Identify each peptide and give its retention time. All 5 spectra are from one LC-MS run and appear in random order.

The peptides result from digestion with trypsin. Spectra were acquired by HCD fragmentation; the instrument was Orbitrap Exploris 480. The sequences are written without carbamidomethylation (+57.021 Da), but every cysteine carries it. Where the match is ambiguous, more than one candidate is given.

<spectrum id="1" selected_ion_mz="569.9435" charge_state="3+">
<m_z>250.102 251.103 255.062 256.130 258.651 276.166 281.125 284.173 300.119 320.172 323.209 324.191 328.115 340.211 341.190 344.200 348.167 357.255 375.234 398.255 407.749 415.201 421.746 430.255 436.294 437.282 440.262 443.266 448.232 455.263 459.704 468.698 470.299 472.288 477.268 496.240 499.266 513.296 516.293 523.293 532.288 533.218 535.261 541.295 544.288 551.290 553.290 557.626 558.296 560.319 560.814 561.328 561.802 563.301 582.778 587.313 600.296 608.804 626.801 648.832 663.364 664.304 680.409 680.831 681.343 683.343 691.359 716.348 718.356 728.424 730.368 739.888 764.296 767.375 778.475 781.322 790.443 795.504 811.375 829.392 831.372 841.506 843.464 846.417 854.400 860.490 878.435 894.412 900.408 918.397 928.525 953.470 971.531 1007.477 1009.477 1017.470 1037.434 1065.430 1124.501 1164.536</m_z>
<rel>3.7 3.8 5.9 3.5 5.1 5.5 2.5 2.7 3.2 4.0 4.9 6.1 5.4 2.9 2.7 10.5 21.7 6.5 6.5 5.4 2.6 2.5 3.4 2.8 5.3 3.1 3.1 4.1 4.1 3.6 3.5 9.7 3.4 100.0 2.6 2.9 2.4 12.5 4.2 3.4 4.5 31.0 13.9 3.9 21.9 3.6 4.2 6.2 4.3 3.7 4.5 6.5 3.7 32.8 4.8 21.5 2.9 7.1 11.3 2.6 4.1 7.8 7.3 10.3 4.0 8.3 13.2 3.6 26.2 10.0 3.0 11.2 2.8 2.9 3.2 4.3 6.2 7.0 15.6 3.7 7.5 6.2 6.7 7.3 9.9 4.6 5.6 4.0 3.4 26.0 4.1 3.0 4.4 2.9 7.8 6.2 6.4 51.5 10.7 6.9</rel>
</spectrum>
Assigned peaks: 284.173 is y2 | 341.190 is y3 | 440.262 is y4 | 716.348 is y6 | 831.372 is y7 | 918.397 is y8 | 459.704 is y8 2+ | 1017.470 is y9 | 1164.536 is y10 | 582.778 is y10 2+ | 680.831 is y12 2+ | 730.368 is y13 2+ | 348.167 is b3 | 544.288 is b5 | 691.359 is b6 | 767.375 is y7-CH4SO | 854.400 is y8-CH4SO | 953.470 is y9-CH4SO | 648.832 is y12-CH4SO 2+ | 320.172 is a3 | 516.293 is a5 | 663.364 is a6
Possible peptides:
1) [Gln->pyro-Glu]-QHVPVFVSDEM[Oxidation]VGHK: confident, 99%
Probably mixed in: QVLLKDYQMDPVTR [z=3] - 276.166 is y2 | 375.234 is y3 | 472.288 is y4 | 587.313 is y5 | 718.356 is y6 | 846.417 is y7 | 860.490 is b7 | 1009.477 is y8 | 1124.501 is y9
RT (min): 22.4

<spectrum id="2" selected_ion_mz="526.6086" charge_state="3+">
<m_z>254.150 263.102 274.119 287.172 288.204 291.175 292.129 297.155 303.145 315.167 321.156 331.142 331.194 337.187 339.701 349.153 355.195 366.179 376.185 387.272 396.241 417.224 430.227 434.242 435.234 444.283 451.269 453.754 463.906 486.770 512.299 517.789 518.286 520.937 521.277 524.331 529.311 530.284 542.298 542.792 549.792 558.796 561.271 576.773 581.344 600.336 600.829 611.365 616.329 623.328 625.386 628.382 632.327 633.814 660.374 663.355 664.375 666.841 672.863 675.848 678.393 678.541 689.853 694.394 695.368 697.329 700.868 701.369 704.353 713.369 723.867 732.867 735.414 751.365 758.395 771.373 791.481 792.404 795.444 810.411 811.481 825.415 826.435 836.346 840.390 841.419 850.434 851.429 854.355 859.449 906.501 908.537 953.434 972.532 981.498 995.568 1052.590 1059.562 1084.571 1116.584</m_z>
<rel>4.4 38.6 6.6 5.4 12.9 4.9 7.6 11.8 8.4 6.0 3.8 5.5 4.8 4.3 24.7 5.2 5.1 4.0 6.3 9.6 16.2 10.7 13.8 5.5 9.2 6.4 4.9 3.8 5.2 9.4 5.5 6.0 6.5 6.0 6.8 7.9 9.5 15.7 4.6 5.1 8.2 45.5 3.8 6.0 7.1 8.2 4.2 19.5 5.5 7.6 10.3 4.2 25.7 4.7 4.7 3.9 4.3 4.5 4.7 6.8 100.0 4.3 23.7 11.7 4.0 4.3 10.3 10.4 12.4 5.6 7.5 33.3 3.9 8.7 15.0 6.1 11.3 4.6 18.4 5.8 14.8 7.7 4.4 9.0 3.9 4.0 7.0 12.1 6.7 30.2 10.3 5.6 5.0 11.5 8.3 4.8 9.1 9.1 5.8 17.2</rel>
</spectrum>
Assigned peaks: 288.204 is y2 | 387.272 is y3 | 524.331 is y4 | 611.365 is y5 | 758.395 is y6 | 859.449 is y7 | 430.227 is y7 2+ | 972.532 is y8 | 486.770 is y8 2+ | 1059.562 is y9 | 530.284 is y9 2+ | 1116.584 is y10 | 558.796 is y10 2+ | 632.327 is y11 2+ | 675.848 is y12 2+ | 704.353 is y13 2+ | 732.867 is y14 2+ | 315.167 is b4 | 795.444 is y7-CH4SO | 908.537 is y8-CH4SO | 995.568 is y9-CH4SO | 521.277 is y9-H2O 2+ | 1052.590 is y10-CH4SO | 549.792 is y10-H2O 2+ | 600.336 is y11-CH4SO 2+ | 623.328 is y11-H2O 2+ | 666.841 is y12-H2O 2+ | 700.868 is y14-CH4SO 2+ | 723.867 is y14-H2O 2+ | 297.155 is b4-H2O | 701.369 is b8-H2O | 287.172 is a4 | 520.937 is p-NH3 3+ | 274.119 is internal-GSF-H2O | 292.129 is internal-GSF | 349.153 is internal-GGSF
Possible peptides:
1) LGGSFGSLTM[Oxidation]SHVIR: confident, 99%
Probably mixed in: FDIPHSLPK [z=2] - 263.102 is b2 | 376.185 is b3 | 444.283 is y4 | 581.344 is y5 | 678.393 is y6 | 697.329 is b6 | 791.481 is y7 | 810.411 is b7 | 906.501 is y8
RT (min): 22.8

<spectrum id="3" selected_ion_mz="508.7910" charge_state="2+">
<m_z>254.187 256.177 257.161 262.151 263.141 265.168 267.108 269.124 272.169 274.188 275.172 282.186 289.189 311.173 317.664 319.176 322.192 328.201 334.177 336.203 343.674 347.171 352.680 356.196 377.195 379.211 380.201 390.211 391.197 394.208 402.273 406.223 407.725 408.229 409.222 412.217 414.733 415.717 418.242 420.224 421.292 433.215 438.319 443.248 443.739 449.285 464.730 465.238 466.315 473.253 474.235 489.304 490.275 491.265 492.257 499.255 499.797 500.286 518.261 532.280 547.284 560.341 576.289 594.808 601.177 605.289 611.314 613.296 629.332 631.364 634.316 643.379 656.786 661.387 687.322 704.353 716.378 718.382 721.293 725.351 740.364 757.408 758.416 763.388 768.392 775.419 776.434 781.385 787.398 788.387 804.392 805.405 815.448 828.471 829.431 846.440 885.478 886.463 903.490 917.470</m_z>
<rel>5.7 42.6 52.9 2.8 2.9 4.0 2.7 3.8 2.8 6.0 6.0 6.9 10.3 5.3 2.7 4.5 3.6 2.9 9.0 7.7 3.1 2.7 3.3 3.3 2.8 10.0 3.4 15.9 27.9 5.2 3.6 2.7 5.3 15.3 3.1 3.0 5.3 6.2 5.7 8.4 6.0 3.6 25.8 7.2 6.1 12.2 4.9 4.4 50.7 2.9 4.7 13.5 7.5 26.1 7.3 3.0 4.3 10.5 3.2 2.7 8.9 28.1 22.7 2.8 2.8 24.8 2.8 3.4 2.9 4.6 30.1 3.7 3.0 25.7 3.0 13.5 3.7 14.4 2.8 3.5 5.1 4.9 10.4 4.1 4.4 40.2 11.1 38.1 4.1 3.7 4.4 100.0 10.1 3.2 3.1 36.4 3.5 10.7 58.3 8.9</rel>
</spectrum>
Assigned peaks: 289.189 is y3 | 402.273 is y4 | 489.304 is y5 | 560.341 is y6 | 661.387 is y7 | 775.419 is y8 | 903.490 is y10 | 356.196 is b4 | 643.379 is y7-H2O | 322.192 is y7-H2O 2+ | 757.408 is y8-H2O | 758.416 is y8-NH3 | 379.211 is y8-H2O 2+ | 828.471 is y9-H2O | 829.431 is y9-NH3 | 414.733 is y9-H2O 2+ | 885.478 is y10-H2O | 886.463 is y10-NH3 | 443.248 is y10-H2O 2+ | 443.739 is y10-NH3 2+ | 328.201 is a4 | 500.286 is p-NH3 2+
Possible peptides:
1) LGANTASLAAK: confident, 99%
RT (min): 14.4

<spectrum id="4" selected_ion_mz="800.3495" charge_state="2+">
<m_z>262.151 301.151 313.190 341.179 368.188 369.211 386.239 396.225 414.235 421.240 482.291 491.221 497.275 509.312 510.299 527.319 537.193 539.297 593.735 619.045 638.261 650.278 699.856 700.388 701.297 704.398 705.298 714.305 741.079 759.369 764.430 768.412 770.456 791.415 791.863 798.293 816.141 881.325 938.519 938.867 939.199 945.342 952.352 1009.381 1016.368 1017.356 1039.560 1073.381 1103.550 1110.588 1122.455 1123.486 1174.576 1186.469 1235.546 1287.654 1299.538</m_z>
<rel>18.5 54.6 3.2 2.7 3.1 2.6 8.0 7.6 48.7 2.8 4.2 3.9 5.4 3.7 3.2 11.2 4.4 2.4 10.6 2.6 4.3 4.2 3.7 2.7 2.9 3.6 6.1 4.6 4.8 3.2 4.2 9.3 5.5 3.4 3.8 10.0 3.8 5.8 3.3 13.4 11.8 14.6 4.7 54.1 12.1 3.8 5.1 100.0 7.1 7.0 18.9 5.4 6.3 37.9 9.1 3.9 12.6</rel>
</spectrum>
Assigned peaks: 262.151 is y2 | 491.221 is y4 | 638.261 is y5 | 798.293 is y6 | 1016.368 is y8 | 1073.381 is y9 | 537.193 is y9 2+ | 1186.469 is y10 | 593.735 is y10 2+ | 1299.538 is y11 | 650.278 is y11 2+ | 714.305 is y12 2+ | 301.151 is b3 | 414.235 is b4 | 527.319 is b5 | 881.325 is y7-CH4SO | 1009.381 is y9-CH4SO | 1235.546 is y11-CH4SO | 705.298 is y12-H2O 2+ | 396.225 is b4-H2O | 509.312 is b5-H2O | 510.299 is b5-NH3 | 386.239 is a4 | 313.190 is internal-AQL
Possible peptides:
1) TAQLIGAM[Oxidation]CM[Oxidation]NDSR: confident, 99%
RT (min): 15.2

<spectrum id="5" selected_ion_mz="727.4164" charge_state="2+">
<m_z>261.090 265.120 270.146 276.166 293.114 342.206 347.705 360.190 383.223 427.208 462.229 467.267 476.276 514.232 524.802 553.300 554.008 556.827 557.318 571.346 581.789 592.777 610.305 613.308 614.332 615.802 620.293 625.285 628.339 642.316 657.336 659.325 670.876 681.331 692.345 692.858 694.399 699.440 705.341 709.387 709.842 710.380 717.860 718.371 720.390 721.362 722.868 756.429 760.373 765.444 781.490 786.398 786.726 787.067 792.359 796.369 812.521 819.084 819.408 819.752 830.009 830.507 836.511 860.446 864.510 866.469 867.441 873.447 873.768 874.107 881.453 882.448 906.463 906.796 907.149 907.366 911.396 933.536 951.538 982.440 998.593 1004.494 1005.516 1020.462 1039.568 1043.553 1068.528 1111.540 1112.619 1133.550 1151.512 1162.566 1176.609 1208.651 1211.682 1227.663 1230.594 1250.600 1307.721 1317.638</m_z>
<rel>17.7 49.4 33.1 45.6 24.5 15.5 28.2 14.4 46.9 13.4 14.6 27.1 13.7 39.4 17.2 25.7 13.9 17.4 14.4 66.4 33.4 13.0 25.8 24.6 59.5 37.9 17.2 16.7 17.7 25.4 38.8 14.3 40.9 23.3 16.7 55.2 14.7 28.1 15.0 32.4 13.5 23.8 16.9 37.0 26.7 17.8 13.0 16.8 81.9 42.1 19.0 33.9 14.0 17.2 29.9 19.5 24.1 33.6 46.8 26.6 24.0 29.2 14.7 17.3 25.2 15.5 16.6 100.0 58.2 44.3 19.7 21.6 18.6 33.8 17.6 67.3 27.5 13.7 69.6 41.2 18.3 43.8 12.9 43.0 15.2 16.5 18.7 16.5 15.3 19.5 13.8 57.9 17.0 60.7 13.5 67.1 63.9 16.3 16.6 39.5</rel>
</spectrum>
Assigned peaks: 571.346 is y5 | 699.440 is y6 | 812.521 is y7 | 998.593 is y9 | 1112.619 is y10 | 556.827 is y10 2+ | 1227.663 is y11 | 614.332 is y11 2+ | 670.876 is y12 2+ | 342.206 is b3 | 642.316 is b6 | 1208.651 is b11 | 1307.721 is b12 | 625.285 is b6-NH3 | 866.469 is b8-NH3
Possible peptides:
1) ILDNGEIKPLDVK: confident, 99%
RT (min): 22.0